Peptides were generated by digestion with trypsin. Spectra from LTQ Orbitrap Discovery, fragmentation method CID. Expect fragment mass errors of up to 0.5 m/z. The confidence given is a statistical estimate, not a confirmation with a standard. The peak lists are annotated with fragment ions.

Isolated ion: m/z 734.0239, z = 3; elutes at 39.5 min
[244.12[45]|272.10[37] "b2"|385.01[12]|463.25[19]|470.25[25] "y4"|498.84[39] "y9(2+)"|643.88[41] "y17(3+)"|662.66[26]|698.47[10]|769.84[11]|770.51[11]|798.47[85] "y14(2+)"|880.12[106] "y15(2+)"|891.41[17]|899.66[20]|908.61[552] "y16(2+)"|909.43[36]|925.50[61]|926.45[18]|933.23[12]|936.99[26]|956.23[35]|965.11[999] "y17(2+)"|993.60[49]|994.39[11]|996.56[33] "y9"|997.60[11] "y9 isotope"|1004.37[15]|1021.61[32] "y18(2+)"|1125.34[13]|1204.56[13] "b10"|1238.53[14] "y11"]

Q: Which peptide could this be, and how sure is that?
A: [Carbamidomethyl]-TLLGYGYHLEAPDQDHASR, probability 85%; or something else, probability 15%

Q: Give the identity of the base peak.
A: The m/z 965.11 peak is y17(2+), meaning the last 17 residues (LGYGYHLEAPDQDHASR), charge 2+.